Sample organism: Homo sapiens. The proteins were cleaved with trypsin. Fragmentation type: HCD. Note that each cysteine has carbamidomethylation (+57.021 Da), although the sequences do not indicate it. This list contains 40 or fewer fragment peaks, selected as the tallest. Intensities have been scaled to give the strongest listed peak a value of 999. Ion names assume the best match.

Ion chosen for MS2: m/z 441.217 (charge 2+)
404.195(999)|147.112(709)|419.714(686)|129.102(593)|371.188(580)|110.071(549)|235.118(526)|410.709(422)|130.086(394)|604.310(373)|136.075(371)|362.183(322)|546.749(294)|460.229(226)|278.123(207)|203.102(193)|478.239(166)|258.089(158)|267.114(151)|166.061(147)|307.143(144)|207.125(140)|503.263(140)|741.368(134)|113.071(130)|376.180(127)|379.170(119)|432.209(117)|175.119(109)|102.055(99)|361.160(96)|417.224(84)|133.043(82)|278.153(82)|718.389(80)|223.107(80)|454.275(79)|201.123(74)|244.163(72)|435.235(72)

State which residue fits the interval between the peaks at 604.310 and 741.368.
Peak-to-peak difference 137.058; matches histidine (H), residue mass 137.059.

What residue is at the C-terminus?
K, that is, lysine.

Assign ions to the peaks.
147.112 -> y(1) +K, 307.143 -> y(2) +C, 404.195 -> y(3) +P, 503.263 -> y(4) +V, 604.310 -> y(5) +T, 741.368 -> y(6) +H, 371.188 -> y(6)^2, 278.123 -> b(2) +(carb)-PH, 379.170 -> b(3) +T, 478.239 -> b(4) +V, 129.102 -> y(1)-H2O, 130.086 -> y(1)-NH3, 362.183 -> y(6)-H2O^2, 361.160 -> b(3)-H2O, 460.229 -> b(4)-H2O, 113.071 -> a(1), 432.209 -> precursor-H2O^2, 201.123 -> TV internal, 258.089 -> PC internal, 435.235 -> HTVP internal, 110.071 -> H immonium, 133.043 -> C(cam) immonium

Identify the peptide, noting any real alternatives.
(carb)-PHTVPCK, secure

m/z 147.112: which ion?
m/z: 147.112 | Ion: y(1) | Description: the last residue (K), charge 1+

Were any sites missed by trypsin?
Missed sites: 0.